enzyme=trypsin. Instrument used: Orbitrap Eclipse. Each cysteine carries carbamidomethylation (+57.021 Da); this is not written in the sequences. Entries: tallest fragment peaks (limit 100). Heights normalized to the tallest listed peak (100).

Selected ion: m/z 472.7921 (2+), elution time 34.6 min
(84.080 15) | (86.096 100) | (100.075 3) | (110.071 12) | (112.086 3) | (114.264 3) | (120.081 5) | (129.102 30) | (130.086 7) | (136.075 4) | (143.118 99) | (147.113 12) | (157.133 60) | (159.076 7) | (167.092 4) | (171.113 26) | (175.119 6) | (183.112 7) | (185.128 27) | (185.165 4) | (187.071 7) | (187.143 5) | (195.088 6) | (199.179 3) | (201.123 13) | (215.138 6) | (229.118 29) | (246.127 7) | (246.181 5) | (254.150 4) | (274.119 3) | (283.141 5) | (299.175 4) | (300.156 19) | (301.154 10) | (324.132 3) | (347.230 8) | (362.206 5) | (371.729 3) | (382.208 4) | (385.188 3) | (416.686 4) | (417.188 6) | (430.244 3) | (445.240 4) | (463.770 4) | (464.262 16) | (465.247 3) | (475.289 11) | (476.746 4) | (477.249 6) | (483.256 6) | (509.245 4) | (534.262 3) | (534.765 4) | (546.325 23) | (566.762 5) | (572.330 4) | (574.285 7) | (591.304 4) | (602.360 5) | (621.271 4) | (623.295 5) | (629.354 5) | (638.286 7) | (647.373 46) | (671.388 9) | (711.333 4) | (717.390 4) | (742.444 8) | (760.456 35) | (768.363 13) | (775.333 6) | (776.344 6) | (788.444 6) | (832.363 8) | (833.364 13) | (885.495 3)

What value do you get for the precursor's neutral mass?
943.570 Da, calculated as (m/z − 1.00728) × 2.

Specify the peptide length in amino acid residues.
10 amino acid residues.

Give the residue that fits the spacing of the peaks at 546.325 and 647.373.
Gap 101.048: threonine (T), residue mass 101.048.

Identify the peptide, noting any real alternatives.
ALLTAGATVK, 99%

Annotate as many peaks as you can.
mz,ion
147.113,y1
246.181,y2
347.230,y3
475.289,y5
546.325,y6
647.373,y7
760.456,y8
185.128,b2
129.102,y1-H2O
130.086,y1-NH3
742.444,y8-H2O
371.729,y8-H2O++
157.133,a2
84.080,imm. K-NH3
86.096,imm. L/I

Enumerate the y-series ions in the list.
y1, y2, y3, y5, y6, y7 and y8.